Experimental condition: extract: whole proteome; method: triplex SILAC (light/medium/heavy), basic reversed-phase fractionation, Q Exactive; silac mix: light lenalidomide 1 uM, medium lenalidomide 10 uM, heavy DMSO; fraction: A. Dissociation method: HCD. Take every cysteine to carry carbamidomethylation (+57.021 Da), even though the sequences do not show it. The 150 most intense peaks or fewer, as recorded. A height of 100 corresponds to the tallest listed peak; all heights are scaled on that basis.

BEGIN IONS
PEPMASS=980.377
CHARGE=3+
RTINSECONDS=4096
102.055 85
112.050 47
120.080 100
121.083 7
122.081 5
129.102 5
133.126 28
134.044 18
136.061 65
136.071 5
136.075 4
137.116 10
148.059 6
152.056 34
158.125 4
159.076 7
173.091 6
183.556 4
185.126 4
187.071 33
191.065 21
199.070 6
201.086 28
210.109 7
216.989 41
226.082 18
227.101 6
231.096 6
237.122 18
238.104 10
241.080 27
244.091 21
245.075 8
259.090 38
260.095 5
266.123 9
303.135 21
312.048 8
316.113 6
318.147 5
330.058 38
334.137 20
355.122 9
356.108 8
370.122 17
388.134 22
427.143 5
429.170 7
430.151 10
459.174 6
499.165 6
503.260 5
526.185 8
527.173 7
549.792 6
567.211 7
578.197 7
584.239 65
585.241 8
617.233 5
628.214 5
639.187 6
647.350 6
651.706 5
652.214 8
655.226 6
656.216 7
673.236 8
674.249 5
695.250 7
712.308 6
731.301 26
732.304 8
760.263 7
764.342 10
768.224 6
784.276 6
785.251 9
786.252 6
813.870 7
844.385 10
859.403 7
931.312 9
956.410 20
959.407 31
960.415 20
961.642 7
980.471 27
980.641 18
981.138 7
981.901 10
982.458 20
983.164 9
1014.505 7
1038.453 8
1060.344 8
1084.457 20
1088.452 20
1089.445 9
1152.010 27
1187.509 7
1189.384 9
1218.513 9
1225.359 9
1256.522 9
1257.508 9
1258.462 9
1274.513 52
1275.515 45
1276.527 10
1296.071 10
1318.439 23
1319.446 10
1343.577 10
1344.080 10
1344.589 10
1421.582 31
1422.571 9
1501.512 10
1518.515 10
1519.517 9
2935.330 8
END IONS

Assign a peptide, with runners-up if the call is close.
ENENGEEEEEEAEFGEEDLFHQQGD
Certainty: 99%

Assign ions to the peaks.
  120.080 immonium F
  102.055 a1
  584.239 y5
  1274.513 y11
  1275.515 y11+i
  259.090 internal-EE
  187.071 internal-GE
  959.407 y8
  1421.582 y12
  201.086 internal-EA
  241.080 internal-EE-18
  731.301 y6
  1318.439 b11
  388.134 internal-EEE
  244.091 b2
  191.065 y2
  334.137 internal-EFG
  960.415 y8+i
  1088.452 y9
  134.044 y1
  226.082 b2-18
  370.122 internal-EEE-18
  1518.515 b13
  1319.446 b11+i
  1276.527 y11+2i
  844.385 y7
  430.151 y4-17
  1189.384 b10
  931.312 b8
  355.122 b3-18
  266.123 internal-HQ
  785.251 b7-17
  1519.517 b13+i
  526.185 b5-18
  585.241 y5+i
  1060.344 b9
  245.075 internal-ED
  673.236 b6
  356.108 b3-17
  732.304 y6+i
  429.170 y4-18
  159.076 internal-GE-28
  656.216 b6-17
  121.083 immonium F+i
  567.211 y5-17
  527.173 b5-17
  231.096 internal-EE-28
  784.276 b7-18
  655.226 b6-18
  786.252 b7-17+i
  173.091 internal-EA-28
  260.095 internal-EE+i

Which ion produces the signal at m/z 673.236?
It is b6 at m/z 673.236: the first 6 residues (ENENGE), charge 1+.

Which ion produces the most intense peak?
m/z 120.080 = immonium F; the immonium ion of phenylalanine.

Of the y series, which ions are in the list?
y1, y2, y5, y6, y7, y8, y9, y11 and y12.

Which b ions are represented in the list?
b2, b6, b8, b9, b10, b11 and b13.